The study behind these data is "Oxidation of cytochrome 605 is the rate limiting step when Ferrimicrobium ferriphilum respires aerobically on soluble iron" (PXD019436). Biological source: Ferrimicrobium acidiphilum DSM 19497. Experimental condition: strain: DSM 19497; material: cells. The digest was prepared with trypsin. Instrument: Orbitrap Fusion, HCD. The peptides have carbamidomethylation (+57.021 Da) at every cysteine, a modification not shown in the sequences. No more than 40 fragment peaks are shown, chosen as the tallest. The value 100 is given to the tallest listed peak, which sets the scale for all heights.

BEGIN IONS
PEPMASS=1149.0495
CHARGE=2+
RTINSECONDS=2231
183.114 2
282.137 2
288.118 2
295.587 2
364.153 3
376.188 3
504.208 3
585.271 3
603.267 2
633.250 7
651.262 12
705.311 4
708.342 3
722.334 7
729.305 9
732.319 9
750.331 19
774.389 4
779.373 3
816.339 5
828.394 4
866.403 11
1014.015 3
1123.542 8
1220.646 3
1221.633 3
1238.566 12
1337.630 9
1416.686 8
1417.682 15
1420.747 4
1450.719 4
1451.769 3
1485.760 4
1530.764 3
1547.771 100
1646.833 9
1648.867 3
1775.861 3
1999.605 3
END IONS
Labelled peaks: 708.342 y5, 779.373 y6, 866.403 y7, 1123.542 y10, 1238.566 y11, 1337.630 y12, 1450.719 y13, 1547.771 y14, 774.389 y14 2+, 1646.833 y15, 1775.861 y16, 288.118 b3, 651.262 b6, 750.331 b7, 1530.764 y14-NH3, 504.208 b5-H2O, 633.250 b6-H2O, 732.319 b7-H2O, 722.334 a7, 364.153 ESF internal, 376.188 FEV internal
First choice: TGESFEVPIVDGTVSAQQW(diox)SK
Certainty: 85%
Other possibilities: another sequence or form 15%
Mods: dioxidation on W19 | Elemental formula: C100H153N25O37 | Monoisotopic mass: 2296.0859 Da | Cleavages seen: 11 of 20 | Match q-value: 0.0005 | Order not fixed by the main ion series: T1-E3, S4-F5, G12-V14, Q17-K21